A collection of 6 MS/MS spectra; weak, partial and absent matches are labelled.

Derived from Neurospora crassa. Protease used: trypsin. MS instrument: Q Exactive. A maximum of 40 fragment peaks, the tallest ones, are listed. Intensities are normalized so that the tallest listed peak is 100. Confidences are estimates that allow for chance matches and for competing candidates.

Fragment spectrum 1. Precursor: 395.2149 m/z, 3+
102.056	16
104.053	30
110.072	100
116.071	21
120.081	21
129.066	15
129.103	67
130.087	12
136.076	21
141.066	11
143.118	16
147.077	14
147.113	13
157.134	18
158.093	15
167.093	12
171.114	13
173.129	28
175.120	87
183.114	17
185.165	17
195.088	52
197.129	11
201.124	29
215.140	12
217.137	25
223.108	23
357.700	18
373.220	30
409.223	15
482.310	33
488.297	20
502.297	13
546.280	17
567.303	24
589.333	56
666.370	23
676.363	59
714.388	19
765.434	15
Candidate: SSMIVVGHPTR
Assignment confidence: 99%
Elemental formula: C50H86N16O15S
Share of listed intensity explained: 32%
From protein: EDC4-like protein pdc1 beta-propeller domain-containing protein (NCU05375, V5IPU5)
Peak labels:
mz,ion
110.072,immonium H
175.120,y1
104.053,immonium M
373.220,y3
567.303,y5
666.370,y6
765.434,y7
158.093,y1-17
147.077,a2

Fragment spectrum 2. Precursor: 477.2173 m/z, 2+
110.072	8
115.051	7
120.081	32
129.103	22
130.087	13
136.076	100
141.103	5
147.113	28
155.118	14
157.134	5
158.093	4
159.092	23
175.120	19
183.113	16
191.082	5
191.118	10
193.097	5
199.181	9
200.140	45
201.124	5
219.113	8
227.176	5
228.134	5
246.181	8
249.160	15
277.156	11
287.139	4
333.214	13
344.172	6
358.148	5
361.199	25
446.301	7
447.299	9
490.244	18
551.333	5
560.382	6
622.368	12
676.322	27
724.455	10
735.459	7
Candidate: GGYWEWR
Assignment confidence: 99%
Elemental formula: C46H56N12O11
Share of listed intensity explained: 39%
From protein: Protein farnesyltransferase/geranylgeranyltransferase type-1 subunit alpha (NCU03632, Q1K7Q2)
Peak labels:
mz,ion
136.076,immonium Y
676.322,y4
361.199,y2
159.092,immonium W
175.120,y1
490.244,y3
115.051,b2
344.172,y2-17
158.093,y1-17

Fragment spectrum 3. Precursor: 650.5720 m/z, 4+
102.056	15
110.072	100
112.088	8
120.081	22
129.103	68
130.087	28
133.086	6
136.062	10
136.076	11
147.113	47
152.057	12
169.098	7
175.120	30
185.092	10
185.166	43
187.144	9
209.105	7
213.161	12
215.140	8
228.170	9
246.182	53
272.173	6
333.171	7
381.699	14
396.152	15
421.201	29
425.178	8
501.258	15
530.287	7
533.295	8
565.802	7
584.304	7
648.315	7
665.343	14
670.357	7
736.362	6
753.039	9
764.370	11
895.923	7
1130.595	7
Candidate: (+42.01)-SEHLRPPISAPSHS(+79.97)PTLHATDVK
Assignment confidence: 55%
Other possibilities: (+42.01)-SEHLRPPISAPS(+79.97)HSPTLHATDVK, probability 15%; (+42.01)-SEHLRPPISAPSHSPT(+79.97)LHATDVK, probability 15%
Same sequence; the site is what is uncertain.
From protein: dolichol kinase (NCU03771, Q7RVU1)
Peak labels for the leading candidate:
mz,ion
110.072,immonium H
129.103,y1-18
246.182,y2
147.113,y1
130.087,y1-17
102.056,a1
396.152,b3
381.699,b6^2+
665.343,b5
185.092,PS internal
187.144,TL-28 internal
228.170,y2-18
533.295,y5
425.178,HATD internal
215.140,TL internal
112.088,immonium R-17
333.171,b5^2+
670.357,y6
565.802,b10^2+
1130.595,b10
209.105,HA internal
648.315,b5-17
169.098,AP internal
530.287,b9^2+

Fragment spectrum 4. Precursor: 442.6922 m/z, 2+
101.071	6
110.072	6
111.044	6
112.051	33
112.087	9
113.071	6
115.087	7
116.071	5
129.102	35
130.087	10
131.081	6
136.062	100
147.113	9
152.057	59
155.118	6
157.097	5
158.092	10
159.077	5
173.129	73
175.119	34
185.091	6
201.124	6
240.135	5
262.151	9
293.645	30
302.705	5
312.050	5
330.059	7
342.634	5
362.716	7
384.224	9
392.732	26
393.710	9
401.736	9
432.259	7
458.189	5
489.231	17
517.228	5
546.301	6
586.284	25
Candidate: SIPS(+79.97)GSEK
Assignment confidence: 75%
Other possibilities: SIPSGS(+79.97)EK, probability 15%
Same sequence; the site is what is uncertain.
From protein: Hyaluronan/mRNA-binding protein domain-containing protein (NCU00225, Q7RZY6)
Peak labels for the leading candidate:
mz,ion
173.129,a2
129.102,y1-18
293.645,y6-98^2+
586.284,y6-98
489.231,y5-98
130.087,y1-17
393.710,parent-98^2+
147.113,y1
201.124,b2
342.634,y6^2+

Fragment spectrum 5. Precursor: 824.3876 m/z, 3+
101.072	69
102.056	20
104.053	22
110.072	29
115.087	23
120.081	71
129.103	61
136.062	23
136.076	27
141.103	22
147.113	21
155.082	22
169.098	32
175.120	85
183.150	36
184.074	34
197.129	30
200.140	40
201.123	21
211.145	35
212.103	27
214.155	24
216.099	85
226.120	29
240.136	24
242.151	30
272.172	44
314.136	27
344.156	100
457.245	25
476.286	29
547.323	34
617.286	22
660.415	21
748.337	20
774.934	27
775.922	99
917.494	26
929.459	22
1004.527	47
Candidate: KAS(+79.97)VINFGTELQLQNMSPEER
Assignment confidence: 65%
Other possibilities: KASVINFGT(+79.97)ELQLQNMSPEER, probability 25%
Same sequence; the site is what is uncertain.
From protein: Protein transport protein sec73 (NCU01465, V5ILK3)
Peak labels for the leading candidate:
mz,ion
175.120,y1
120.081,immonium F
101.072,immonium Q
200.140,b2
184.074,b3^2+
104.053,immonium M
617.286,y5
748.337,y6
102.056,immonium E

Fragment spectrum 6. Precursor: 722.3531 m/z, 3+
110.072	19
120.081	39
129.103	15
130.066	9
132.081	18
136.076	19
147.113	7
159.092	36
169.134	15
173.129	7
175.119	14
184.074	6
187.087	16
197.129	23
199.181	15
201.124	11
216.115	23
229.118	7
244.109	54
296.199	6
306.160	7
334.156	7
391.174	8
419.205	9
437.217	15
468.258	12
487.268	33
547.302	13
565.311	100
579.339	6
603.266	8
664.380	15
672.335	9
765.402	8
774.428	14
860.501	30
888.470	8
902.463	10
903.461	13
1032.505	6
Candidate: GWFWADGNASAAAPVVPPSHK
Assignment confidence: 90%
Elemental formula: C101H141N27O27
Share of listed intensity explained: 63%
From protein: Holocytochrome-c synthase (cyt-2, P14187)
Peak labels:
mz,ion
565.311,y5
244.109,b2
120.081,immonium F
159.092,immonium W
860.501,y8
216.115,a2
197.129,PV internal
110.072,immonium H
169.134,PV-28 internal
129.103,y1-18
664.380,y6
547.302,y5-18
468.258,y4
419.205,PPSH internal
391.174,b3
334.156,WF internal
306.160,WF-28 internal
147.113,y1
296.199,PVV internal